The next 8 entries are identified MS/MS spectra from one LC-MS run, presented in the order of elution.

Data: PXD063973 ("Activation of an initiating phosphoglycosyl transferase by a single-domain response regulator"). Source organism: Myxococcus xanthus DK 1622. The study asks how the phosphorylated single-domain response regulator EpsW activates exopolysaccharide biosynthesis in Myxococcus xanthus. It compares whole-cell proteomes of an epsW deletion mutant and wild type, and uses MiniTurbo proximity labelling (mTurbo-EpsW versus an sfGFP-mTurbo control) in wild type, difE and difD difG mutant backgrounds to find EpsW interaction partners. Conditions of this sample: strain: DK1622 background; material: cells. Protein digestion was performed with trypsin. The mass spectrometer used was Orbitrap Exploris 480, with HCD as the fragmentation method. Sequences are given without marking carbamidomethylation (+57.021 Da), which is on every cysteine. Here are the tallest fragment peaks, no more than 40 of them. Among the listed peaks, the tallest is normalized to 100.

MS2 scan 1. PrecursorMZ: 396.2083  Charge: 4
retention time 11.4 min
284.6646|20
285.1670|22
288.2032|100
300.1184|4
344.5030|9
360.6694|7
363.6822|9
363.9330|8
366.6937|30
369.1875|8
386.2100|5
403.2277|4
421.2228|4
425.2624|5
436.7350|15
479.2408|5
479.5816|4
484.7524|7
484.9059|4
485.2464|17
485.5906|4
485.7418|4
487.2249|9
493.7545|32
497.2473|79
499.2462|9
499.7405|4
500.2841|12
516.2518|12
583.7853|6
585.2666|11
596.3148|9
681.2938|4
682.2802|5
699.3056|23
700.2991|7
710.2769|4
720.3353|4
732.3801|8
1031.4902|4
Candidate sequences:
- GARPDVNTRDPDIR (99%)
Error: +1.4 ppm; Share of listed intensity explained: 57%; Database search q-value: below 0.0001; Source protein: THUMP domain/methyltransferase domain protein (MXAN_1458, Q1DCA8); Protein positions: 143-156; Taxon: Myxococcus xanthus; Order not shown by the fragments: G1-R3, P4-D5, R9-D10, I13-R14
Peak identities:
284.6646|20 (?)
285.1670|22 (b3)
288.2032|100 (y2)
300.1184|4 (?)
344.5030|9 (?)
360.6694|7 (?)
363.6822|9 (?)
363.9330|8 (?)
366.6937|30 (?)
369.1875|8 (internal RPD)
386.2100|5 (y6^2)
403.2277|4 (y3)
421.2228|4 (?)
425.2624|5 (?)
436.7350|15 (y7^2)
479.2408|5 (b5-H2O)
479.5816|4 (?)
484.7524|7 (y8-H2O^2)
484.9059|4 (?)
485.2464|17 (?)
485.5906|4 (?)
485.7418|4 (?)
487.2249|9 (internal NTRD)
493.7545|32 (y8^2)
497.2473|79 (b5)
499.2462|9 (?)
499.7405|4 (?)
500.2841|12 (y4)
516.2518|12 (?)
583.7853|6 (?)
585.2666|11 (?)
596.3148|9 (b6)
681.2938|4 (?)
682.2802|5 (?)
699.3056|23 (?)
700.2991|7 (?)
710.2769|4 (?)
720.3353|4 (?)
732.3801|8 (?)
1031.4902|4 (?)

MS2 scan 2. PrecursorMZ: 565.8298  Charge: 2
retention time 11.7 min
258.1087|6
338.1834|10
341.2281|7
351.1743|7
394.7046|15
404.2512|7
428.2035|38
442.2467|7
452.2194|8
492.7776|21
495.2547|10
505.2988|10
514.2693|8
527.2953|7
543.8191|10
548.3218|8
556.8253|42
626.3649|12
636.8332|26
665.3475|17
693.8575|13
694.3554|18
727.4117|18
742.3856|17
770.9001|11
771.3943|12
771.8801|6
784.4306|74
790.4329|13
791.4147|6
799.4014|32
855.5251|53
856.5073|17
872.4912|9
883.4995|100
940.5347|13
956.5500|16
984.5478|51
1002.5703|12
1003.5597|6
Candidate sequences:
- ALRGEVTGVTK (99%)
Error: -0.4 ppm; Share of listed intensity explained: 49%; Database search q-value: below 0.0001; Source protein: Small ribosomal subunit protein uS14B (rpsZ, Q1D762); Protein positions: 48-58; Taxon: Myxococcus xanthus; Order not shown by the fragments: A1-R3, G4-E5
Peak identities:
258.1087|6 (?)
338.1834|10 (?)
341.2281|7 (b3)
351.1743|7 (?)
394.7046|15 (?)
404.2512|7 (y4)
428.2035|38 (?)
442.2467|7 (?)
452.2194|8 (?)
492.7776|21 (b10^2)
495.2547|10 (?)
505.2988|10 (y5)
514.2693|8 (?)
527.2953|7 (b5)
543.8191|10 (?)
548.3218|8 (?)
556.8253|42 (precursor-H2O^2)
626.3649|12 (b6)
636.8332|26 (?)
665.3475|17 (?)
693.8575|13 (?)
694.3554|18 (?)
727.4117|18 (b7)
742.3856|17 (?)
770.9001|11 (?)
771.3943|12 (?)
771.8801|6 (?)
784.4306|74 (b8)
790.4329|13 (y8)
791.4147|6 (?)
799.4014|32 (?)
855.5251|53 (?)
856.5073|17 (?)
872.4912|9 (?)
883.4995|100 (b9)
940.5347|13 (?)
956.5500|16 (a10)
984.5478|51 (b10)
1002.5703|12 (?)
1003.5597|6 (?)

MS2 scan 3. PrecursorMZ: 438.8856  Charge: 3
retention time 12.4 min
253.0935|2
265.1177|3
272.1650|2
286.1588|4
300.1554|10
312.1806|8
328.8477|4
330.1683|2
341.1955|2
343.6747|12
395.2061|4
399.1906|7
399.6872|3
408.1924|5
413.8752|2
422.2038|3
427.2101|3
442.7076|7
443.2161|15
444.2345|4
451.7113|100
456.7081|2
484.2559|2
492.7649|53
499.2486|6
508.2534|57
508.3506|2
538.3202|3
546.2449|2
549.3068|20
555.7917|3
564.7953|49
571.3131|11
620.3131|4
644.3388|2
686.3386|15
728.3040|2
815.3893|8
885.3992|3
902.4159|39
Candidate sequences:
- GELISEDKMHR (99%)
Error: -3.7 ppm; Share of listed intensity explained: 76%; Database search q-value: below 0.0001; Source protein: DNA-directed RNA polymerase subunit beta' (rpoC, Q1D7U2); Protein positions: 157-167; Taxon: Myxococcus xanthus; Order not shown by the fragments: G1-E2, H10-R11
Peak identities:
253.0935|2 (?)
265.1177|3 (?)
272.1650|2 (a3)
286.1588|4 (y4^2)
300.1554|10 (b3)
312.1806|8 (y2)
328.8477|4 (?)
330.1683|2 (internal ISE)
341.1955|2 (?)
343.6747|12 (y5^2)
395.2061|4 (?)
399.1906|7 (y6-H2O^2)
399.6872|3 (y6-NH3^2)
408.1924|5 (y6^2)
413.8752|2 (?)
422.2038|3 (?)
427.2101|3 (?)
442.7076|7 (y7-H2O^2)
443.2161|15 (y3)
444.2345|4 (?)
451.7113|100 (y7^2)
456.7081|2 (?)
484.2559|2 (?)
492.7649|53 (?)
499.2486|6 (y8-H2O^2)
508.2534|57 (y8^2)
508.3506|2 (?)
538.3202|3 (?)
546.2449|2 (?)
549.3068|20 (?)
555.7917|3 (y9-H2O^2)
564.7953|49 (y9^2)
571.3131|11 (y4)
620.3131|4 (y10-H2O^2)
644.3388|2 (?)
686.3386|15 (y5)
728.3040|2 (?)
815.3893|8 (y6)
885.3992|3 (y7-NH3)
902.4159|39 (y7)

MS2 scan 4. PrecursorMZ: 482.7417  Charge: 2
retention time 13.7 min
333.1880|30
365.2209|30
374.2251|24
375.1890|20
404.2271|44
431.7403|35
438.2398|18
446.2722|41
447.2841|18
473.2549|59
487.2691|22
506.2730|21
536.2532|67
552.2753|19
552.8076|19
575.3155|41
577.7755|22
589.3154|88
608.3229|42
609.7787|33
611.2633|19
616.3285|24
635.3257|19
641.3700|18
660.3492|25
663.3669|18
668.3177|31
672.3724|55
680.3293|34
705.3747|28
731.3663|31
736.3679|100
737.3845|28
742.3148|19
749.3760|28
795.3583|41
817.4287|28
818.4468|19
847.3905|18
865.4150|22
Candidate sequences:
- VETVDM[Oxidation]VR (99%)
Error: -0.7 ppm; Share of listed intensity explained: 22%; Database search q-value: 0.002; Source protein: Biotin synthase (bioB, Q1DCV9); Protein positions: 265-272; Taxon: Myxococcus xanthus; Order not shown by the fragments: D5-R8
Peak identities:
333.1880|30 (?)
365.2209|30 (?)
374.2251|24 (?)
375.1890|20 (?)
404.2271|44 (?)
431.7403|35 (?)
438.2398|18 (?)
446.2722|41 (?)
447.2841|18 (?)
473.2549|59 (?)
487.2691|22 (?)
506.2730|21 (?)
536.2532|67 (y4)
552.2753|19 (?)
552.8076|19 (?)
575.3155|41 (?)
577.7755|22 (?)
589.3154|88 (?)
608.3229|42 (?)
609.7787|33 (?)
611.2633|19 (?)
616.3285|24 (?)
635.3257|19 (y5)
641.3700|18 (?)
660.3492|25 (?)
663.3669|18 (?)
668.3177|31 (?)
672.3724|55 (y6-CH4SO)
680.3293|34 (?)
705.3747|28 (?)
731.3663|31 (?)
736.3679|100 (y6)
737.3845|28 (?)
742.3148|19 (?)
749.3760|28 (?)
795.3583|41 (?)
817.4287|28 (?)
818.4468|19 (?)
847.3905|18 (y7-H2O)
865.4150|22 (y7)

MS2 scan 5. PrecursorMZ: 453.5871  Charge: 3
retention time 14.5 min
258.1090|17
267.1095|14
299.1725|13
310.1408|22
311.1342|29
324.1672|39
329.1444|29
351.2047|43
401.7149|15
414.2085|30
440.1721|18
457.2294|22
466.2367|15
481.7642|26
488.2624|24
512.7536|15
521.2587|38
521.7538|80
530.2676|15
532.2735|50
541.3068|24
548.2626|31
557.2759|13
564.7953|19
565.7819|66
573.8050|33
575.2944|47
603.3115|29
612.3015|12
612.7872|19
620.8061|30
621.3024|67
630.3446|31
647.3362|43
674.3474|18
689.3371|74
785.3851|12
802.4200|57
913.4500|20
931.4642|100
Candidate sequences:
- VLEELKPASSGTK (90%)
Error: -4.3 ppm; Share of listed intensity explained: 17%; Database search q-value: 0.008; Order not shown by the fragments: E3-K6, P7-K13
Peak identities:
258.1090|17 (?)
267.1095|14 (?)
299.1725|13 (?)
310.1408|22 (?)
311.1342|29 (?)
324.1672|39 (y7^2)
329.1444|29 (?)
351.2047|43 (?)
401.7149|15 (?)
414.2085|30 (?)
440.1721|18 (?)
457.2294|22 (?)
466.2367|15 (?)
481.7642|26 (?)
488.2624|24 (?)
512.7536|15 (?)
521.2587|38 (?)
521.7538|80 (?)
530.2676|15 (?)
532.2735|50 (y6-H2O)
541.3068|24 (?)
548.2626|31 (?)
557.2759|13 (?)
564.7953|19 (y11-H2O^2)
565.7819|66 (?)
573.8050|33 (y11^2)
575.2944|47 (?)
603.3115|29 (?)
612.3015|12 (?)
612.7872|19 (?)
620.8061|30 (?)
621.3024|67 (?)
630.3446|31 (y12^2)
647.3362|43 (y7)
674.3474|18 (?)
689.3371|74 (?)
785.3851|12 (?)
802.4200|57 (?)
913.4500|20 (?)
931.4642|100 (?)
Apparently also in the isolation window: VQAQELNSHFGK, charge 3, m/z 453.23; its peaks: 299.1725 -> b3; 351.2047 -> y3; 488.2624 -> y4; 575.2944 -> y5; 689.3371 -> y6; 802.4200 -> y7; 931.4642 -> y8

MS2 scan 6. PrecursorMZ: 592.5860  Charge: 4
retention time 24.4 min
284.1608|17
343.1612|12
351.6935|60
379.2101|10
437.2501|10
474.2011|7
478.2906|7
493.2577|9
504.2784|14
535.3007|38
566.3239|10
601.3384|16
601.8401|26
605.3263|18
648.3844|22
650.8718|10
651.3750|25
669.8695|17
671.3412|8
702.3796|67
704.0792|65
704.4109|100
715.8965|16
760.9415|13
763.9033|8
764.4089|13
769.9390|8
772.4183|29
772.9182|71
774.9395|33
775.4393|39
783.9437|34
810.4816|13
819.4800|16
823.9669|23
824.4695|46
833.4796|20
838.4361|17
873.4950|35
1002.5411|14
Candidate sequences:
- EQPRPLPVERPGPLVPTSLER (90%)
Error: +3.3 ppm; Share of listed intensity explained: 60%; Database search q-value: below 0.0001; Source protein: Non-ribosomal peptide synthase (MXAN_4598, Q1D3K7); Protein positions: 1254-1274; Taxon: Myxococcus xanthus; Order not shown by the fragments: E1-Q2, P3-L6, V8-R10, P11-L14, S18-R21
Peak identities:
284.1608|17 (?)
343.1612|12 (?)
351.6935|60 (y6^2)
379.2101|10 (?)
437.2501|10 (?)
474.2011|7 (?)
478.2906|7 (?)
493.2577|9 (b4-H2O)
504.2784|14 (y4)
535.3007|38 (?)
566.3239|10 (?)
601.3384|16 (?)
601.8401|26 (b10^2)
605.3263|18 (y5)
648.3844|22 (?)
650.8718|10 (?)
651.3750|25 (?)
669.8695|17 (b12-H2O^2)
671.3412|8 (?)
702.3796|67 (y6)
704.0792|65 (y19^3)
704.4109|100 (y19^3 isotope)
715.8965|16 (?)
760.9415|13 (?)
763.9033|8 (?)
764.4089|13 (?)
769.9390|8 (?)
772.4183|29 (?)
772.9182|71 (?)
774.9395|33 (b14-H2O^2)
775.4393|39 (y14^2)
783.9437|34 (b14^2)
810.4816|13 (?)
819.4800|16 (?)
823.9669|23 (y15^2)
824.4695|46 (b15-H2O^2)
833.4796|20 (b15^2)
838.4361|17 (?)
873.4950|35 (b16-NH3^2)
1002.5411|14 (?)
Apparently also in the isolation window: VMNEVAKEPQLGVFGR, charge 3, m/z 591.98; its peaks: 379.2101 -> y3; 474.2011 -> b4; 535.3007 -> y5; 648.3844 -> y6; 1002.5411 -> y9

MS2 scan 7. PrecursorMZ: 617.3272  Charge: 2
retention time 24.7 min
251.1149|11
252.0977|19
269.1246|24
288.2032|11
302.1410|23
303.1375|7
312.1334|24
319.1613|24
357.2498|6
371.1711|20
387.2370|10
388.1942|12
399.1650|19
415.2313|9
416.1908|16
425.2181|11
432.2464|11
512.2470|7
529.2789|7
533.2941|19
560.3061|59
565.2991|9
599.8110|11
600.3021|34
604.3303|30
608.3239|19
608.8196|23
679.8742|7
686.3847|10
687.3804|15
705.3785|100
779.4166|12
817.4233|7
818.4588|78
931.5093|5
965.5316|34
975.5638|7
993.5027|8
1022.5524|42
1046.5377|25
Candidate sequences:
- NPGFITATIDGK (99%)
Error: -0.2 ppm; Share of listed intensity explained: 67%; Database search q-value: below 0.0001; Order not shown by the fragments: D10-K12
Peak identities:
251.1149|11 (b3-H2O)
252.0977|19 (b3-NH3)
269.1246|24 (b3)
288.2032|11 (?)
302.1410|23 (?)
303.1375|7 (?)
312.1334|24 (?)
319.1613|24 (y3)
357.2498|6 (?)
371.1711|20 (?)
387.2370|10 (?)
388.1942|12 (?)
399.1650|19 (b4-NH3)
415.2313|9 (internal PGFI)
416.1908|16 (b4)
425.2181|11 (?)
432.2464|11 (y4)
512.2470|7 (b5-NH3)
529.2789|7 (b5)
533.2941|19 (y5)
560.3061|59 (y11^2)
565.2991|9 (?)
599.8110|11 (?)
600.3021|34 (?)
604.3303|30 (y6)
608.3239|19 (precursor-H2O^2)
608.8196|23 (precursor-NH3^2)
679.8742|7 (?)
686.3847|10 (?)
687.3804|15 (?)
705.3785|100 (y7)
779.4166|12 (?)
817.4233|7 (?)
818.4588|78 (y8)
931.5093|5 (?)
965.5316|34 (y9)
975.5638|7 (?)
993.5027|8 (?)
1022.5524|42 (y10)
1046.5377|25 (?)

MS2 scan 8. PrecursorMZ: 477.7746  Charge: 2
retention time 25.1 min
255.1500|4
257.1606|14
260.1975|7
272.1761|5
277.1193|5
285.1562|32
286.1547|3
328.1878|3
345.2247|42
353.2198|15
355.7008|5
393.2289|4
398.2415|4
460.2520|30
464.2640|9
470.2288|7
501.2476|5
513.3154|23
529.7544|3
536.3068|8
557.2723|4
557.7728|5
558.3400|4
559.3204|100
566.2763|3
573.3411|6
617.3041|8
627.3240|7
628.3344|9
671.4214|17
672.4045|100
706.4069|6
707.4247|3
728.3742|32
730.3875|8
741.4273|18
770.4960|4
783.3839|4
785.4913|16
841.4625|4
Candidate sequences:
- LLTYAFAR (90%)
Error: +1.3 ppm; Share of listed intensity explained: 9%; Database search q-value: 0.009; Source protein: FeS assembly protein SufD (sufD, Q1DD58); Protein positions: 406-413; Taxon: Myxococcus xanthus; Order not shown by the fragments: F6-R8
Peak identities:
255.1500|4 (?)
257.1606|14 (?)
260.1975|7 (?)
272.1761|5 (?)
277.1193|5 (?)
285.1562|32 (?)
286.1547|3 (?)
328.1878|3 (?)
345.2247|42 (?)
353.2198|15 (?)
355.7008|5 (?)
393.2289|4 (y3)
398.2415|4 (?)
460.2520|30 (?)
464.2640|9 (y4)
470.2288|7 (?)
501.2476|5 (?)
513.3154|23 (?)
529.7544|3 (?)
536.3068|8 (?)
557.2723|4 (?)
557.7728|5 (?)
558.3400|4 (?)
559.3204|100 (?)
566.2763|3 (?)
573.3411|6 (?)
617.3041|8 (?)
627.3240|7 (y5)
628.3344|9 (?)
671.4214|17 (?)
672.4045|100 (?)
706.4069|6 (?)
707.4247|3 (?)
728.3742|32 (y6)
730.3875|8 (?)
741.4273|18 (?)
770.4960|4 (?)
783.3839|4 (?)
785.4913|16 (?)
841.4625|4 (y7)